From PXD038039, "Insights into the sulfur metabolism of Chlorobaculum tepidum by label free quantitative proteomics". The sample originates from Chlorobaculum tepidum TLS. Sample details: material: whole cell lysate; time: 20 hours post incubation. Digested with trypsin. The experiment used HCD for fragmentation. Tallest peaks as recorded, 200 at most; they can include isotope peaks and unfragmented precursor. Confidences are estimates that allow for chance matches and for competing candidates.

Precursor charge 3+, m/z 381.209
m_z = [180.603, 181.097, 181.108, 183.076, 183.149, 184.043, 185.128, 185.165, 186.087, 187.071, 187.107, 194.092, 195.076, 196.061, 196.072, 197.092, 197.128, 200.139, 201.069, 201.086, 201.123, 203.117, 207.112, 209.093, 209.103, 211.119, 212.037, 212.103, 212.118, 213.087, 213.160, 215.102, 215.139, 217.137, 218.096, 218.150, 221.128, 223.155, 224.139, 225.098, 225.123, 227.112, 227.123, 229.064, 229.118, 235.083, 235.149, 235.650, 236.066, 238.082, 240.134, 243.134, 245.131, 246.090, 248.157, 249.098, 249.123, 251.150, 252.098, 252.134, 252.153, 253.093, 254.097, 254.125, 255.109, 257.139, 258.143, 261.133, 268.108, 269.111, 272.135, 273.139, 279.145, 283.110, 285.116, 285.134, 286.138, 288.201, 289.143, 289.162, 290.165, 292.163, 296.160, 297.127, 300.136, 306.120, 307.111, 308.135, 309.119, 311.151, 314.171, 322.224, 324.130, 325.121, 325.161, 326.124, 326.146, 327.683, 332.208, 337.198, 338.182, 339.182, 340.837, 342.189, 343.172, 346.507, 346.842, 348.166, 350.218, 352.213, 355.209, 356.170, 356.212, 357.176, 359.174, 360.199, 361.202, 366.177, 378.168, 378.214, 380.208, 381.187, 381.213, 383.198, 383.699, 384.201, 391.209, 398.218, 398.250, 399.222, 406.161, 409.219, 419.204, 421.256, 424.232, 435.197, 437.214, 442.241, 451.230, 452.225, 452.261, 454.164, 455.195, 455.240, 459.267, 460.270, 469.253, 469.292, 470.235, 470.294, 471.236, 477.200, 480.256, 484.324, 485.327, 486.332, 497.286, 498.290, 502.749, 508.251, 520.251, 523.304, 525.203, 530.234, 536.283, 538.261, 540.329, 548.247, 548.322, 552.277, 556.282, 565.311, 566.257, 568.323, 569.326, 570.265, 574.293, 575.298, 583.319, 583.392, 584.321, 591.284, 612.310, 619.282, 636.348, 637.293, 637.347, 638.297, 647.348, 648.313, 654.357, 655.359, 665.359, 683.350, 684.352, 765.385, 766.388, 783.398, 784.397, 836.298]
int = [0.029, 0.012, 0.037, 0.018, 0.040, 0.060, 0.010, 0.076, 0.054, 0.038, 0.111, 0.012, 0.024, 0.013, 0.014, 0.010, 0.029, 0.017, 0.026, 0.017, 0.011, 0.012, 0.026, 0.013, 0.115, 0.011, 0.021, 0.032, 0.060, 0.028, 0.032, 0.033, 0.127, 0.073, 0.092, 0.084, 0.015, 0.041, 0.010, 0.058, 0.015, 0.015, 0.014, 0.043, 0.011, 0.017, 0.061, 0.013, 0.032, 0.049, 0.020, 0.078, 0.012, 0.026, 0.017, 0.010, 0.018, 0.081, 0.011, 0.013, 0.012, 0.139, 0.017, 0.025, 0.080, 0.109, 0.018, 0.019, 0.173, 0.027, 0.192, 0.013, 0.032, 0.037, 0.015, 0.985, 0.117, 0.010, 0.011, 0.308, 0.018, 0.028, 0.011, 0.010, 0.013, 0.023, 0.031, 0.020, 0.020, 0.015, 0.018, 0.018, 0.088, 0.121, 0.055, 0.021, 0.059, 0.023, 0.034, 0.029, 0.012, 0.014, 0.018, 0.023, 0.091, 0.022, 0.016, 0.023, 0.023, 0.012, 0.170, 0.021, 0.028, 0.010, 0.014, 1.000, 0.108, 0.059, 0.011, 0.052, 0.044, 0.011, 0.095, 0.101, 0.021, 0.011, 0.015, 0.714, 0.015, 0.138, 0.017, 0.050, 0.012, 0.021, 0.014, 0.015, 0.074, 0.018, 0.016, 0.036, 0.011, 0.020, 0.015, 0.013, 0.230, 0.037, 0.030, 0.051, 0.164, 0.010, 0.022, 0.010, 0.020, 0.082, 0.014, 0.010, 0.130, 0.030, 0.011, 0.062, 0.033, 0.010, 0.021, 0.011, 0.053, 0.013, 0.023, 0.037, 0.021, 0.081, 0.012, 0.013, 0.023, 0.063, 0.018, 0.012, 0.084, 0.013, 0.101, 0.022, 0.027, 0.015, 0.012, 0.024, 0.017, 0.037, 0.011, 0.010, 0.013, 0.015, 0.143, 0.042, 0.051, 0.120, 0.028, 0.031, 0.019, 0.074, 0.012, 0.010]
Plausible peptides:
#1 FHLVADVANR (99%)
Modified residues: none
Calculated mass: 1140.6040 Da
Explained intensity: 50%
Bond coverage: 7 of 9
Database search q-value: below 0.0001
From protein: Probable phosphoketolase (CT1524, Q8KCA0)
Organism: Chlorobaculum tepidum
Measured neutral mass: 1140.605 Da
Stretches of unproven order: F1-H2, N9-R10
Ion assignments: y3 = 360.199, b2 = 285.134, b3 = 398.218, y2 = 289.162, y4 = 459.267, y2-NH3 = 272.135, LVAD internal = 399.222, b4 = 497.286, b6 = 683.350, VAD internal = 286.138, DV-CO internal = 187.107, a2 = 257.139, y3 iso1 = 361.202, y3-NH3 = 343.172, y5 = 574.293, HL internal = 251.150, LV-CO internal = 185.165, b5 = 568.323, AN internal = 186.087, a4 = 469.292, a6 = 655.359, HL-CO internal = 223.155, AD internal = 187.071, y4 iso1 = 460.270, DV internal = 215.102, LV internal = 213.160, b4 iso1 = 498.290, y3 2+ = 180.603, b6 iso1 = 684.352, HLV internal = 350.218, a5 = 540.329, y3-H2O = 342.189, HLVA internal = 421.256, b5 iso1 = 569.326, y4-NH3 = 442.241, y2 iso1 = 290.165, a2 iso1 = 258.143, y5 iso1 = 575.298, y2-NH3 iso1 = 273.139, y5-H2O = 556.282, HL internal iso1 = 252.153, a4 iso1 = 470.294, ADVA internal = 357.176
Apparently also in the isolation window: NMLEALDHAK, charge 3, m/z 381.19; its peaks: y2 = 218.150, b2 = 246.090, y3 = 355.209, b3 = 359.174, y4 = 470.235, y5 = 583.319, y6 = 654.357, y7 = 783.398